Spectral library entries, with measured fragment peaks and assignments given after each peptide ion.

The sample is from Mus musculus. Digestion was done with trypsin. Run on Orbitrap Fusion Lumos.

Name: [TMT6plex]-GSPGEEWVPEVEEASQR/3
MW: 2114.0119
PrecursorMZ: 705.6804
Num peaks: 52
120.081 8
120.731 8
122.462 8
123.776 7
123.986 9
132.081 9
140.477 8
148.758 8
158.093 10 y1-NH3
159.092 100 immonium W
160.112 9
170.212 6
175.119 27 y1
178.303 7
196.127 9
199.108 15 PE-CO internal
227.103 25 PE internal
230.171 16 whole tag
241.083 8
326.099 9
334.854 9
340.187 10
346.229 8 a2
374.224 28 b2
428.036 8
433.298 9
436.604 7
457.295 9
461.248 14 y4
507.775 8
508.268 14
528.298 9 b4
590.288 13 y5
623.295 11
629.345 9 a5
657.341 42 b5
719.332 20 y6
758.388 38 a6
786.383 83 b6
798.382 10
818.401 32 y7
843.400 9
904.408 22
944.469 15 a7
947.440 17 y8
972.461 22 b7
1027.479 10 y9-NH3
1044.494 52 y9
1105.665 9
1797.120 9
1903.023 10
1946.061 9
Posterior probability: 99%

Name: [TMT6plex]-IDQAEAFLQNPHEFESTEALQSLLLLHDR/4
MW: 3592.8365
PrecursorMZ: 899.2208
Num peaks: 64
120.081 72 immonium F
123.366 12
136.076 18
146.097 18
157.561 11
161.608 11
175.119 63 y1
178.294 30
186.748 12
200.228 12
201.124 20 SL internal
205.949 11
207.124 13 PH-CO internal
230.170 63 whole tag
235.119 48 PH internal
242.150 17 LQ internal
248.181 19
250.416 12
251.151 21 LH internal
253.093 15 HD internal
259.181 47
290.147 13 y2
316.131 10
344.295 11
364.163 20 PHE internal
364.233 12 LLH internal
376.276 30
427.205 50 y3
429.232 27
458.282 59 b2
523.262 20 y4-NH3
540.290 41 y4
559.306 14
586.341 14 b3
608.813 12
629.383 21 a4
647.458 12
653.374 57 y5
657.377 34 b4
766.457 60 y6
767.068 12
774.905 12
786.419 60 b5
789.406 17
797.918 14
857.456 100 b6
861.937 25 b13^2
869.680 15
879.543 21 y7
889.802 14
913.367 12
966.573 58 y8
976.533 16 a7
1000.496 27
1004.523 76 b7
1076.524 17
1094.628 36 y9
1096.645 18
1117.611 22 b8
1126.790 13
1158.552 18 b18^2
1245.671 32 b9
1276.991 13
1359.710 35 b10
Posterior probability: 99%